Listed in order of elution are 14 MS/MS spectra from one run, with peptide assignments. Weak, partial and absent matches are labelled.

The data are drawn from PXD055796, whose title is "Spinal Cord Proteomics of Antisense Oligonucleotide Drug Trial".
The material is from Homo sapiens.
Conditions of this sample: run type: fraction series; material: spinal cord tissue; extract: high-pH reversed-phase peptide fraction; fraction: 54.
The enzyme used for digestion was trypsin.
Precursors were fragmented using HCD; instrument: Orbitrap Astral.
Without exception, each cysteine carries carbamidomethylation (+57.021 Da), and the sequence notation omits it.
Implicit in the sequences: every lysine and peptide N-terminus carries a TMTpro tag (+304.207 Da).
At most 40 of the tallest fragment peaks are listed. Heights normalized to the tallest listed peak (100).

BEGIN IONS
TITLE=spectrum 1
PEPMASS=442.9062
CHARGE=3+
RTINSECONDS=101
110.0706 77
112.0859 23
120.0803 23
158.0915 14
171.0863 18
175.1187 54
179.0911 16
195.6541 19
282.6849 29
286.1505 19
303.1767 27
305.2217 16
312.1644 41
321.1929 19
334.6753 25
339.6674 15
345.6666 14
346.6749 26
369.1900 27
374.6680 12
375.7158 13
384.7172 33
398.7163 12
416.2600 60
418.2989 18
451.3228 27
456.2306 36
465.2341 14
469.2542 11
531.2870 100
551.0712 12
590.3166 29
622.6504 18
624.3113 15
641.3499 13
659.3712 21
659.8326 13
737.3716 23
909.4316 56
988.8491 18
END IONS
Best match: LGDS[Dehydrated]HDLQR
Certainty: very likely
Protein match: Spectrin alpha chain, non-erythrocytic 1 (SPTAN1, Q13813)
Taxon: Homo sapiens
Identified fragments:
531.2870 → y4
110.0706 → imm. H
416.2600 → y3
175.1187 → y1
456.2306 → b6++
303.1767 → y2
369.1900 → y6++
334.6753 → y5++
112.0859 → imm. R-NH3
737.3716 → y6
659.3712 → b4
286.1505 → y2-NH3
418.2989 → b1
158.0915 → y1-NH3
641.3499 → b4-H2O
398.7163 → b5++

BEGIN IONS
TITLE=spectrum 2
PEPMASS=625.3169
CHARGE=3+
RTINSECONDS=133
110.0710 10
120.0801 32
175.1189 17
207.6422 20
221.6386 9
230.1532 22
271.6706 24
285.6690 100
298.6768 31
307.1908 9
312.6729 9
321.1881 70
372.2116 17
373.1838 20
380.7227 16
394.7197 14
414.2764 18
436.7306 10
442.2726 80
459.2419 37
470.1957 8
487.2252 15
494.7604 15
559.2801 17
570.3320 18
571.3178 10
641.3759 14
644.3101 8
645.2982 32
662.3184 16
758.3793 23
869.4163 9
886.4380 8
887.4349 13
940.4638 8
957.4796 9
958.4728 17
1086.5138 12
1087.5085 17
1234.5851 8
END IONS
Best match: HQAFEAE[Dehydrated]LSANQSR
Certainty: toss-up
Could also be: HQAFEAELS[Dehydrated]ANQSR (toss-up)
The site of the modification is ambiguous.
Protein match: Spectrin alpha chain, non-erythrocytic 1 (SPTAN1, Q13813)
Taxon: Homo sapiens
Identified fragments for the first candidate:
285.6690 → b2++
442.2726 → b1
321.1881 → b3++
459.2419 → b5++
645.2982 → y6-NH3
120.0801 → imm. F
758.3793 → y7-NH3
373.1838 → y3-NH3
570.3320 → b2
414.2764 → a1
175.1189 → y1
662.3184 → y6
487.2252 → y4-NH3
494.7604 → b6++
394.7197 → b4++
641.3759 → b3
1086.5138 → y10
110.0710 → imm. H
312.6729 → b3-NH3++
957.4796 → y9
221.6386 → b1++
869.4163 → y8-NH3
644.3101 → y6-H2O
886.4380 → y8

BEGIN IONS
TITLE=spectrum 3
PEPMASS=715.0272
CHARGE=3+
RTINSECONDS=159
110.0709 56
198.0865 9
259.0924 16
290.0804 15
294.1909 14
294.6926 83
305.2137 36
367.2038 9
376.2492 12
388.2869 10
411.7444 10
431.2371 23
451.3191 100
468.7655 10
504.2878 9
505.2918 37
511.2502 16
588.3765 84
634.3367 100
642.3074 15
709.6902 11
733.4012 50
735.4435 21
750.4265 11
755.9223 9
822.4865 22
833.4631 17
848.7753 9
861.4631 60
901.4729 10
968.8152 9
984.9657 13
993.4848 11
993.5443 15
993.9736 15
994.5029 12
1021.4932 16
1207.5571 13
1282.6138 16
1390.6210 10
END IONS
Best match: AEEVQCEGNSFHK
Certainty: near certain
Protein match: Cysteine and glycine-rich protein 1 (CSRP1, P21291)
Taxon: Homo sapiens
Identified fragments:
451.3191 → y1
634.3367 → b3
588.3765 → y2
294.6926 → y2++
861.4631 → b5
110.0709 → imm. H
733.4012 → b4
505.2918 → b2
305.2137 → intact tag
822.4865 → y4
735.4435 → y3
833.4631 → a5
1282.6138 → y8
259.0924 → int EE
1021.4932 → b6
993.5443 → y6
290.0804 → int CE
1207.5571 → b8
376.2492 → b1
468.7655 → y5++
1390.6210 → b10-H2O
411.7444 → y4++

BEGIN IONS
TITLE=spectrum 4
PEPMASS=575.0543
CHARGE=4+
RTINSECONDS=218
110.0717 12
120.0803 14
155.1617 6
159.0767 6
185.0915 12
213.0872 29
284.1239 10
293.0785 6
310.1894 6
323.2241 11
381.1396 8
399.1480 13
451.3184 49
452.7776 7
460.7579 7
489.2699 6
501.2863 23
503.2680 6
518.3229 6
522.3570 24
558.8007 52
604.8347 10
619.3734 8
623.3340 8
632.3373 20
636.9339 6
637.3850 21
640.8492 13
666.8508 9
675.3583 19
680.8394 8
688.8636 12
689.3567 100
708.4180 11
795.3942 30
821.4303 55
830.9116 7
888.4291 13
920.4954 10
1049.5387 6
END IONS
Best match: GTVRPAN[Deamidated]DFNPDADAK
Certainty: very likely
Protein match: Annexin A6 (ANXA6, P08133)
Taxon: Homo sapiens
Identified fragments:
689.3567 → b10++
558.8007 → b8++
451.3184 → y1
795.3942 → b12++
213.0872 → int PD
522.3570 → y2
501.2863 → b7++
637.3850 → y3
632.3373 → b9++
120.0803 → imm. F
399.1480 → int PAN[Deamidated]D
888.4291 → b14++
185.0915 → int PD-CO
708.4180 → y4
920.4954 → y6
284.1239 → int PAN[Deamidated]
619.3734 → y3-H2O
623.3340 → b9-H2O++
680.8394 → b10-NH3++
830.9116 → b13++
460.7579 → y6++
310.1894 → y3-H2O++

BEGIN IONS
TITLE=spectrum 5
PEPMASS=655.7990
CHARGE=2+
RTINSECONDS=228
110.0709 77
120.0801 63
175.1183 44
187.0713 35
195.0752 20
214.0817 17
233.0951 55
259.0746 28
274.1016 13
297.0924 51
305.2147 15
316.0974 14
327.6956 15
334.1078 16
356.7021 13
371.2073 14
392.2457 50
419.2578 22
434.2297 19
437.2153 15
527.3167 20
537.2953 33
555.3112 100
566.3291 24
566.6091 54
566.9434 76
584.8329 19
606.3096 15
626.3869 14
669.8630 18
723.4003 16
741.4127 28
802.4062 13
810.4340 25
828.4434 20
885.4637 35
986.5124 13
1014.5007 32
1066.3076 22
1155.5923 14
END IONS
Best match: SYVSSGEM[Oxidation]M
Certainty: very likely
Could also be: SYVSSGEMM[Oxidation] (long shot)
The site of the modification is ambiguous.
Protein match: Glial fibrillary acidic protein (GFAP, P14136)
Taxon: Homo sapiens
Identified fragments for the first candidate:
555.3112 → b2
233.0951 → y2-CH4SO
297.0924 → y2
392.2457 → b1
885.4637 → b6
537.2953 → b2-H2O
1014.5007 → b7
741.4127 → b4
810.4340 → b5-H2O
527.3167 → a2
828.4434 → b5
334.1078 → int GEM[Oxidation]
723.4003 → b4-H2O
305.2147 → intact tag
316.0974 → int GEM[Oxidation]-H2O
626.3869 → a3
274.1016 → int SGE
986.5124 → a7

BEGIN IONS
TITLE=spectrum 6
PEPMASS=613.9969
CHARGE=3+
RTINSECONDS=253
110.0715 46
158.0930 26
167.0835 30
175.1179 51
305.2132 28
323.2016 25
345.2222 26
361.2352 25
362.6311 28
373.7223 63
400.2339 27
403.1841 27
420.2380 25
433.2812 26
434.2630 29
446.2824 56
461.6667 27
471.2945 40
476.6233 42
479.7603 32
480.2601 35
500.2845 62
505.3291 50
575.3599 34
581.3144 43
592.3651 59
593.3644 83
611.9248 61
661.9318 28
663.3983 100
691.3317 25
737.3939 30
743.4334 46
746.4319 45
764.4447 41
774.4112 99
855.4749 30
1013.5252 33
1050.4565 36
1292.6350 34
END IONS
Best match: SISATETAQEATLGR picked at isotope +1
Certainty: near certain
Protein match: Telomerase protein component 1 (TEP1, Q99973)
Taxon: Homo sapiens
Identified fragments:
663.3983 → b4
774.4112 → y7
593.3644 → b3 isotope
500.2845 → y5-NH3
592.3651 → b3
175.1179 → y1
505.3291 → b2
746.4319 → b5-H2O
764.4447 → b5
305.2132 → intact tag
403.1841 → int ATET
345.2222 → y3
158.0930 → y1-NH3

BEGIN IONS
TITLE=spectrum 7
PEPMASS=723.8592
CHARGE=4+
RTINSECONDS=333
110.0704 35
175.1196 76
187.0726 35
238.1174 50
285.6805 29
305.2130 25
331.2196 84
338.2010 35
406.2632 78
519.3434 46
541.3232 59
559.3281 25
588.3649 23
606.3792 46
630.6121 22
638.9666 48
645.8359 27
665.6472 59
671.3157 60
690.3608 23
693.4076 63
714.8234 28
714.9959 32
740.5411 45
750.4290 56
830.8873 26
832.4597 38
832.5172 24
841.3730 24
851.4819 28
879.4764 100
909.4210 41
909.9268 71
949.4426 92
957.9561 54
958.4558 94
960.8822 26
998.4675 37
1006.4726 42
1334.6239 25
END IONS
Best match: TLSSGEPPGTLTSAMTHDEDLDRR picked at isotope +2
Certainty: very likely
Protein match: Coiled-coil domain-containing protein 93 (CCDC93, Q567U6)
Taxon: Homo sapiens
Identified fragments:
879.4764 → b6
958.4558 → y17++ isotope
949.4426 → y17-NH3++
331.2196 → y2
406.2632 → b1
175.1196 → y1
909.9268 → y16++ isotope
693.4076 → b4
671.3157 → y18+++
541.3232 → y4-H2O
750.4290 → b5
957.9561 → y17++
638.9666 → y17+++
519.3434 → b2
606.3792 → b3
1006.4726 → y18++
909.4210 → y16++
110.0704 → imm. H
187.0726 → int GE
851.4819 → a6
305.2130 → intact tag
559.3281 → y4
588.3649 → b3-H2O

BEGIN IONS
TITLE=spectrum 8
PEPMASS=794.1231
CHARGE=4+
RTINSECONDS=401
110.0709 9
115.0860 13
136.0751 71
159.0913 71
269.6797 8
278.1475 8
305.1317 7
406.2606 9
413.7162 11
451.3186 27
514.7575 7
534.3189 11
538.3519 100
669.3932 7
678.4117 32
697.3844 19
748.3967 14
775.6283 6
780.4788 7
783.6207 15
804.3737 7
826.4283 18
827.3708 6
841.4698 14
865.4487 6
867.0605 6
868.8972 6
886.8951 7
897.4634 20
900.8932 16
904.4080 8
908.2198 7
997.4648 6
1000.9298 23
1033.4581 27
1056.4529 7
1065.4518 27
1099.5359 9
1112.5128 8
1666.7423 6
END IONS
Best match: TQYEAMASSNM[Oxidation]HEAEEWYRSK picked at isotope +1
Certainty: likely
Could also be: TQYEAMASSN[Deamidated]M[Oxidation]HEAEEWYRSK (long shot)
Either deamidation, or the instrument picked a heavier isotope.
Protein match: Glial fibrillary acidic protein (GFAP, P14136)
Taxon: Homo sapiens
Identified fragments for the first candidate:
538.3519 → y2
159.0913 → imm. W
136.0751 → imm. Y
1065.4518 → b16++
451.3186 → y1
1000.9298 → b15++
897.4634 → b5
697.3844 → b3
826.4283 → b4
900.8932 → b13++
534.3189 → b2
406.2606 → b1
110.0709 → imm. H
1099.5359 → b7
269.6797 → y2++
1056.4529 → b16-H2O++
669.3932 → a3
827.3708 → b12-H2O++

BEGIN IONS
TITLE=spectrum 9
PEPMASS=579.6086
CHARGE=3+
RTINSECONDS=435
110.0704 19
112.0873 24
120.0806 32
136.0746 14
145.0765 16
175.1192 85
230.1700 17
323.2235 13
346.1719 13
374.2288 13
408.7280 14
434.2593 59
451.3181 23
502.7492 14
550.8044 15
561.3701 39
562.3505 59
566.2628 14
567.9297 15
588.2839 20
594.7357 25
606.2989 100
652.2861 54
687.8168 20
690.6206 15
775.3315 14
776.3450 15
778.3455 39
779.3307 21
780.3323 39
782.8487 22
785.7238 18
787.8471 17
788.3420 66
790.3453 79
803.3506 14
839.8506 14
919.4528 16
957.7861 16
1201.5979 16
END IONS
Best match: none found

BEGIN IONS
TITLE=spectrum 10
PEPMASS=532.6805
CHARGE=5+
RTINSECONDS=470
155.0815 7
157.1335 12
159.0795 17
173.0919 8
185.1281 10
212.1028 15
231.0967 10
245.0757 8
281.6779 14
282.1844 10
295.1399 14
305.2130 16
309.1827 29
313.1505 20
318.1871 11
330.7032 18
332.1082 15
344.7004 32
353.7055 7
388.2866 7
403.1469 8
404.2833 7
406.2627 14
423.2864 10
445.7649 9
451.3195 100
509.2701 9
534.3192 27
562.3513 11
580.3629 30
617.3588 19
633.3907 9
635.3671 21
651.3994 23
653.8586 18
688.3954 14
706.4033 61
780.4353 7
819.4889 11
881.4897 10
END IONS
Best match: TQTAIASEDMPNTLTEAEK picked at isotope +1
Certainty: near certain
Protein match: Spectrin beta chain, non-erythrocytic 1 (SPTBN1, Q01082)
Taxon: Homo sapiens
Identified fragments:
451.3195 → y1
706.4033 → b4
580.3629 → y2
534.3192 → b2
651.3994 → y3
635.3671 → b3
313.1505 → int PNT
617.3588 → b3-H2O
653.8586 → y9++
305.2130 → intact tag
212.1028 → int PN
332.1082 → int SED
281.6779 → y2-H2O++
688.3954 → b4-H2O
406.2627 → b1
295.1399 → int PNT-H2O
157.1335 → int AI-CO
562.3513 → y2-H2O
819.4889 → b5
185.1281 → int AI
881.4897 → y5
231.0967 → int TE
633.3907 → y3-H2O
403.1469 → int ASED
173.0919 → int TA
245.0757 → int ED
780.4353 → y4
155.0815 → int TA-H2O

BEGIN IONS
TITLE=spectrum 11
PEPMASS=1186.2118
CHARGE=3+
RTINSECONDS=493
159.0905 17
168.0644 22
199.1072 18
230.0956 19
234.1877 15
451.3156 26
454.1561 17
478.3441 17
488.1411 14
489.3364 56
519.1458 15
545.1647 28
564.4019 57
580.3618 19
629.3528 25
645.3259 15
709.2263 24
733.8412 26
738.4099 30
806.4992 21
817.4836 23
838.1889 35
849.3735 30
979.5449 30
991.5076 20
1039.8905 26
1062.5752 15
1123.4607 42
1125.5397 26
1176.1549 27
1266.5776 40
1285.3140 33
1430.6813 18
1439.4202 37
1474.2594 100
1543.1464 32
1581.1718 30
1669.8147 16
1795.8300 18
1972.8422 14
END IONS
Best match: IAPTEYTCEDNVNPCGDDAYCNQIK picked at isotope +1
Certainty: very likely
Protein match: Low-density lipoprotein receptor-related protein 1B (LRP1B, Q9NZR2)
Taxon: Homo sapiens
Identified fragments:
564.4019 → y2
489.3364 → b2
979.5449 → b6
545.1647 → int PCGDD
451.3156 → y1
806.4992 → y4
1430.6813 → y9
519.1458 → int CEDN
1062.5752 → b7-H2O

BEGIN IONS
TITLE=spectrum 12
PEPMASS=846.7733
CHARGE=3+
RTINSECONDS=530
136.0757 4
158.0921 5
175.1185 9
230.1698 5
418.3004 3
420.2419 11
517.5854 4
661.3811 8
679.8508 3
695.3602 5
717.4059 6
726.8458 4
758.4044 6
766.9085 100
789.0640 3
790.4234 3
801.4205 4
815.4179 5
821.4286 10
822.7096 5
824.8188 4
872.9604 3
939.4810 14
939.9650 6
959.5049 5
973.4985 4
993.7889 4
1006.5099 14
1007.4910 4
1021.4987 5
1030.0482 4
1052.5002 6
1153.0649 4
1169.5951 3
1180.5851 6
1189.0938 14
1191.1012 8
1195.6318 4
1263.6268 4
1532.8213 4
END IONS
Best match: LQDETN[Deamidated]LRLEAENNLAAYR
Certainty: near certain
Protein match: Glial fibrillary acidic protein (GFAP, P14136)
Taxon: Homo sapiens
Identified fragments:
766.9085 → y13++
939.4810 → y16++
1006.5099 → b6
821.4286 → y7
175.1185 → y1
661.3811 → b3
758.4044 → y13-NH3++
1052.5002 → y18-NH3++
1021.4987 → y9
815.4179 → y14-H2O++
158.0921 → y1-NH3
973.4985 → b14++
1030.0482 → b15++
136.0757 → imm. Y
1532.8213 → y13
1263.6268 → y11
418.3004 → b1
790.4234 → b4

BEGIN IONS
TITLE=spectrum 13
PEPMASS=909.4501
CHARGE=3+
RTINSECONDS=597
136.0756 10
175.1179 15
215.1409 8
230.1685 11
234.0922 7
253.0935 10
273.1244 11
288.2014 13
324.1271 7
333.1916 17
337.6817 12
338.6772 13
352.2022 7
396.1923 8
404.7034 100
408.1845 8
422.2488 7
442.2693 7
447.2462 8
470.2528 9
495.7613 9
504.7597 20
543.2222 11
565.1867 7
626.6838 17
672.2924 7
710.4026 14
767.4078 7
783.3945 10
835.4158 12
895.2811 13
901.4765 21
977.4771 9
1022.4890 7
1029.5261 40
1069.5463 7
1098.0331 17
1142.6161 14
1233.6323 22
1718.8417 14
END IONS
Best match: HNHDLSSYQDT[Dehydrated]IQQLENELR
Certainty: long shot
Could also be: HNHDLSS[Dehydrated]YQDTIQQLENELR (long shot); HNHDLSSYQD[Dehydrated]TIQQLENELR (long shot)
The site of the modification is ambiguous.
Identified fragments for the first candidate:
404.7034 → b4++
1029.5261 → y8
901.4765 → y7
504.7597 → b6++
175.1179 → y1
1142.6161 → y9
1718.8417 → y14
288.2014 → y2
338.6772 → b3-NH3++
136.0756 → imm. Y
253.0935 → int HD
977.4771 → b14++
495.7613 → b6-H2O++
396.1923 → b4-NH3++
442.2693 → b1

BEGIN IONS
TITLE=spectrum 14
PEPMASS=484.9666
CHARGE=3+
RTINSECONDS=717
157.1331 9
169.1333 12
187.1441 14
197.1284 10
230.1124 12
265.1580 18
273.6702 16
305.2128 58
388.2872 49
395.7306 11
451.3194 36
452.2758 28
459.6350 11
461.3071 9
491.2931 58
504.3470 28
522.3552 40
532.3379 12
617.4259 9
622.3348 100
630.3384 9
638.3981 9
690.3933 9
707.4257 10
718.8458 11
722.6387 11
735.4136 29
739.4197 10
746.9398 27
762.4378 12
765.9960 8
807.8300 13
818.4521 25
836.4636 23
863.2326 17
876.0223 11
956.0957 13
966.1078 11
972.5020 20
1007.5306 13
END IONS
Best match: unknown